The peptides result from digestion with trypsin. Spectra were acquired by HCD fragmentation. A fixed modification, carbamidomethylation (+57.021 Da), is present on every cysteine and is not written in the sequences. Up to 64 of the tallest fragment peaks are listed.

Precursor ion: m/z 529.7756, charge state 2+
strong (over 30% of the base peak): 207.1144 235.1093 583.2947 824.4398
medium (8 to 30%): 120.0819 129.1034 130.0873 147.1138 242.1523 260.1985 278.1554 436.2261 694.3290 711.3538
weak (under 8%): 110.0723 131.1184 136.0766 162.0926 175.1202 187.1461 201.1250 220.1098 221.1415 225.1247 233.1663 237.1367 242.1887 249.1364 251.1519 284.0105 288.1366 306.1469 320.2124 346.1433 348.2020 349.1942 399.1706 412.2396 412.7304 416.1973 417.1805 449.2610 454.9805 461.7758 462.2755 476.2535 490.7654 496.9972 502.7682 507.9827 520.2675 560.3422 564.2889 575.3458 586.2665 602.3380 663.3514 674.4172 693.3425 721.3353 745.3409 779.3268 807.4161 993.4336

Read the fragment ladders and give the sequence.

The 2+ precursor at m/z 529.7756 corresponds to a neutral mass of 1057.537 Da.

Here is the y series, read from the C-terminus and starting from water plus a proton (19.018):
y1 147.1138: +128.0960 = K
y2 278.1554: +131.0416 = M
y3 349.1942: +71.0388 = A
y4 436.2261: +87.0319 = S
y5 583.2947: +147.0686 = F
y6 711.3538: +128.0591 = Q
y7 824.4398: +113.0860 = L/I
Gap between the last y ion and the whole peptide (MH+): 234.10 = a gap (could be A + Y, or F + S, or H + P, in either order)

In the b series, reading runs from the N-terminus and begins at a proton (1.007):
b2 235.1093: +234.1020 = a gap (could be A + Y, or F + S, or H + P, in either order)
b4 476.2535: +241.1442 = a gap (could be L/I + Q, in either order)

Result: [234.1020 Da]LQFSAMK, incomplete where a mass is shown. Any L could be I.

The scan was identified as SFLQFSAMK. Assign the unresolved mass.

The gap of 234.1020 is SF, calculated 234.100.
Total: 1057.527 Da calculated, 1057.537 Da from the precursor.

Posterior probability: 99%
Fragment assignments:
m/z 207.11: a2
m/z 824.44: y7
m/z 235.11: b2
m/z 583.29: y5
m/z 711.35: y6
m/z 120.08: imm. F
m/z 694.33: y6-17
m/z 147.11: y1
m/z 129.10: y1-18
m/z 436.23: y4
m/z 242.15: int(LQ)
m/z 278.16: y2
m/z 130.09: y1-17
m/z 349.19: y3
m/z 693.34: y6-18
m/z 306.15: int(FSA)
m/z 288.14: int(FSA-18)
m/z 807.42: y7-17
m/z 476.25: b4